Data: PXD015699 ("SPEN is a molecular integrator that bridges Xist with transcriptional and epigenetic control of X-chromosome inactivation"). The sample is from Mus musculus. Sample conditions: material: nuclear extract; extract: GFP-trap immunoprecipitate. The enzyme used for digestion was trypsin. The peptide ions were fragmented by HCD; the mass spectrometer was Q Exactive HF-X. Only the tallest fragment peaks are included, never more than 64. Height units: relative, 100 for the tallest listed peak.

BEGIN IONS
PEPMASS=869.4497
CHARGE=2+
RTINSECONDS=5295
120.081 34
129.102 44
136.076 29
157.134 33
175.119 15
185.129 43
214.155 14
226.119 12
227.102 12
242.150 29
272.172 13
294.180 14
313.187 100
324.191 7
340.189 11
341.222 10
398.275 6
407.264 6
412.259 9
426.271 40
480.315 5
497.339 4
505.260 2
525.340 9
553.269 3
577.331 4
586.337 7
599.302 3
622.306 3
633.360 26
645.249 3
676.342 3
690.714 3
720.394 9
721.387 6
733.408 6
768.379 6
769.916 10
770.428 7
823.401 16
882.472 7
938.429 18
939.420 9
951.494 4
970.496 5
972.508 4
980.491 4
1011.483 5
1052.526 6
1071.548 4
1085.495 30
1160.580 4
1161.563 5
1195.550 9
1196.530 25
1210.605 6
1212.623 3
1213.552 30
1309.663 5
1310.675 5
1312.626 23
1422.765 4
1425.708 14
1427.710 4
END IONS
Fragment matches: 294.180 -> y2 +FK; 407.264 -> y3 +L; 633.360 -> y5 +PE; 720.394 -> y6 +S; 823.401 -> y7 +C; 938.429 -> y8 +D; 1085.495 -> y9 +F; 1213.552 -> y10 +Q; 1312.626 -> y11 +V; 1425.708 -> y12 +L; 185.129 -> b2 +AL; 313.187 -> b3 +Q; 426.271 -> b4 +L; 525.340 -> b5 +V; 129.102 -> y1-H2O; 1195.550 -> y10-H2O; 1196.530 -> y10-NH3; 768.379 -> y13-H2O^2; 157.134 -> a2; 398.275 -> a4; 214.155 -> int. LQ-CO; 227.102 -> int. PE; 242.150 -> int. LQ; 340.189 -> int. PEL; 120.081 -> imm(F)
Candidates, best first: {"ALQLVQFDCSPELFK": 0.99}
Chemical formula: C80H124N18O23S; Share of listed intensity explained: 71%; Protein: E3 SUMO-protein ligase PIAS4 (Pias4, Q9JM05); Species: Mus musculus; Observed mass: 1736.885 Da